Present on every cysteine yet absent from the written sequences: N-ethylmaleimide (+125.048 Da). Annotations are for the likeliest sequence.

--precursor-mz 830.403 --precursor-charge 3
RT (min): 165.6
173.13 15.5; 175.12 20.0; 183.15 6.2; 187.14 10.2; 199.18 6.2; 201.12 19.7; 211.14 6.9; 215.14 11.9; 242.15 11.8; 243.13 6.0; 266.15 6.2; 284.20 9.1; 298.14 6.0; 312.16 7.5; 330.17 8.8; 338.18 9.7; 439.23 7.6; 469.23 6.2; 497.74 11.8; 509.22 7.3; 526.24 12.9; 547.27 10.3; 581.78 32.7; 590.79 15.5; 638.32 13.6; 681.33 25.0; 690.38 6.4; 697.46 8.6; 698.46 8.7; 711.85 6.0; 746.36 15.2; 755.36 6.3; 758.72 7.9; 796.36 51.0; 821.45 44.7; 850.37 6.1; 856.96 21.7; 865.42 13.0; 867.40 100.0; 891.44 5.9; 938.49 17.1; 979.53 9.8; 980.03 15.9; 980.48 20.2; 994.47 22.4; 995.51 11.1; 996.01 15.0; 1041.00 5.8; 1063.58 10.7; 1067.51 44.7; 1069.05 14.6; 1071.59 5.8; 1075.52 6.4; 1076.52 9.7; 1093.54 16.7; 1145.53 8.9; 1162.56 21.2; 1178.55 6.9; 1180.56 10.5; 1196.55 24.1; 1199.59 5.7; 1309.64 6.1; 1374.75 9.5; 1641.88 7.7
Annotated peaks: y1+ (175.12), y2+ (338.18), y3+ (439.23), y5+ (681.33), y6+ (796.36), y7+ (867.40), y8+ (980.48), y9+ (1067.51), y10+ (1196.55), y11+ (1309.64), b4+ (526.24), b5++ (312.16), b7+ (865.42), b8+ (994.47), b8++ (497.74), b9+ (1093.54), b9++ (547.27), b10+ (1180.56), b10++ (590.79), b12++ (711.85), b13++ (755.36), b19++ (1076.52), y7-NH3+ (850.37), y10-H2O+ (1178.55), b4-NH3+ (509.22), b9-H2O+ (1075.52), b10-H2O+ (1162.56), b10-H2O++ (581.78), b11-H2O++ (638.32), b13-H2O++ (746.36), SL-CO internal (173.13), PL-CO internal (183.15), SL internal (201.12), PL internal (211.14), LE-CO internal (215.14), LE internal (243.13), SLE internal (330.17), PLEE internal (469.23)
What it could be:
#1 QHIM(ox)PLEEVSLESIADNQTYR (prob. 99%)
PTMs: oxidation on M4
Elemental formula: C106H169N29O38S
Calculated mass: 2488.1904 Da
Matched intensity: 69%
Bond coverage: 15 of 20
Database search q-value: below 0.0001
Residues whose order the peaks leave open: Q1-M4, L6-E7, N17-Q18

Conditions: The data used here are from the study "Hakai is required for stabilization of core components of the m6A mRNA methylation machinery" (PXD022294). Organism(s): Drosophila melanogaster. The enzyme used for digestion was trypsin. The fragmentation method was HCD, and the measurements were made on Q Exactive Plus.